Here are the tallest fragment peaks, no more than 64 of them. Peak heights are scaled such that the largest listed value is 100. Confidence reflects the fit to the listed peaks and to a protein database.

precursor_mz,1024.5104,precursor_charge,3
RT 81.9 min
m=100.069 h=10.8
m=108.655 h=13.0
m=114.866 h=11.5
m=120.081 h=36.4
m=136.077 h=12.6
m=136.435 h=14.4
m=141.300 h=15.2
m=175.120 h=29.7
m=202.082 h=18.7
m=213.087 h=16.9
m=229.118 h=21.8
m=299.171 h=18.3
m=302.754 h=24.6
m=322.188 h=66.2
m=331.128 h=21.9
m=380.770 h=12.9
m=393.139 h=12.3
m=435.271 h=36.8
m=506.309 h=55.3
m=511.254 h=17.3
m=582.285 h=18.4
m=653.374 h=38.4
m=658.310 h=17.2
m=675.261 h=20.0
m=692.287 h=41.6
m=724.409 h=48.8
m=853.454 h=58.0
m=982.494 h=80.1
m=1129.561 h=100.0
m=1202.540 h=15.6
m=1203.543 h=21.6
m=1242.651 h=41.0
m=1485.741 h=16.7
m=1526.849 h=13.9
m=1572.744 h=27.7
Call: LDNYDAPDIANIAISNELFEEAFAIFR (prob. 90%)
PTMs: none
Precursor error: +5.5 ppm
Backbone bonds with an ion: 15 of 26
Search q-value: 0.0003
Residues the ladder does not order: L1-D2, N3-A6, P7-N11, I12-I14, N16-E17
Peak identities: y1 (175.120), y2 (322.188), y3 (435.271), y4 (506.309), y5 (653.374), y6 (724.409), y7 (853.454), y8 (982.494), y9 (1129.561), y10 (1242.651), y12 (1485.741), y13 (1572.744), b2 (229.118), b6 (692.287), b11 (1202.540), b6-NH3 (675.261), internal SN (202.082), internal PD (213.087), internal IAN (299.171), internal DNY (393.139), internal PDIAN (511.254), imm F (120.081), imm Y (136.077), b11 M+1 (1203.543)

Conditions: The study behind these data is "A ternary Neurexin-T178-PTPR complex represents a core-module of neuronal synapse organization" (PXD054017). Species listed for the study: Mus musculus and Rattus norvegicus. Peptides were produced with trypsin as the protease.